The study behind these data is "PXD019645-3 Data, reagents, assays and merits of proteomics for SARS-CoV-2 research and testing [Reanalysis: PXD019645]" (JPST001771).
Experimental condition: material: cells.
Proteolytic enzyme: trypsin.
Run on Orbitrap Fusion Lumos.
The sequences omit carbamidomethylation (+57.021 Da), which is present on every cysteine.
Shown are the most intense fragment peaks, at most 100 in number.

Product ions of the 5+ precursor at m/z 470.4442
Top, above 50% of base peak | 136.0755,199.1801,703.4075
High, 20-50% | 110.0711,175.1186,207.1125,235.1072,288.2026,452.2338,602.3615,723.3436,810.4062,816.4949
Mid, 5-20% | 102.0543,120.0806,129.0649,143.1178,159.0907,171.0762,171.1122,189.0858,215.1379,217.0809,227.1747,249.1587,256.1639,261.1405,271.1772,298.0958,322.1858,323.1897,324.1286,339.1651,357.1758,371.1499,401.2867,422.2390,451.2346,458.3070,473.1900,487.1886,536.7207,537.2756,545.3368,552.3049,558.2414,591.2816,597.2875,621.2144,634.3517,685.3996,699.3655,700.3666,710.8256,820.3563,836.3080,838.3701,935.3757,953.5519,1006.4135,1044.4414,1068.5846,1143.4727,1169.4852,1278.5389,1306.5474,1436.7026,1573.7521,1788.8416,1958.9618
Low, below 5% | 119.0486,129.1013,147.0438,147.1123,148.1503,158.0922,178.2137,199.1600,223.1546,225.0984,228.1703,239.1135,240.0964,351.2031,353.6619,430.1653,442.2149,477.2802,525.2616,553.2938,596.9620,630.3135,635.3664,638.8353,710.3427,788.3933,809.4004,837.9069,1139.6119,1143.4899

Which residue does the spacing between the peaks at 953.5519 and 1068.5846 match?
The spacing of 115.0327 matches aspartate (D), whose residue mass is 115.0269.

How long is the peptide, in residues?
Peptide length = 21 residues.

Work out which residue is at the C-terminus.
Residue: arginine (R).

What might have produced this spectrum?
LLYAVNTHCHADHITGSGLLR
Probability: 99%
Lower-ranked matches: n/a

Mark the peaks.
110.0711 immonium H | 136.0755 immonium Y | 143.1178 internal AV-CO | 158.0922 y1-NH3 | 171.1122 internal AV | 175.1186 y1 | 199.1801 a2 | 207.1125 internal YA-CO | 215.1379 internal IT | 227.1747 b2 | 235.1072 internal YA | 239.1135 internal TH | 271.1772 y2-NH3 | 288.2026 y2 | 298.0958 internal HC | 324.1286 internal HAD | 401.2867 y3 | 458.3070 y4 | 477.2802 y9++ | 525.2616 y14+++ | 545.3368 y5 | 596.9620 y16+++ | 602.3615 y6 | 638.8353 y12++ | 685.3996 y7-H2O | 703.4075 y7 | 710.3427 y13-NH3++ | 816.4949 y8 | 837.9069 y15++ | 953.5519 y9 | 1068.5846 y10 | 1139.6119 y11 | 1436.7026 y13 | 1573.7521 y14 | 1788.8416 y16 | 1958.9618 y18
Probable second peptide in the scan: TDWDAGFK [z=2] - 147.1123 y1 | 217.0809 b2 | 351.2031 y3 | 422.2390 y4 | 723.3436 y6 | 838.3701 y7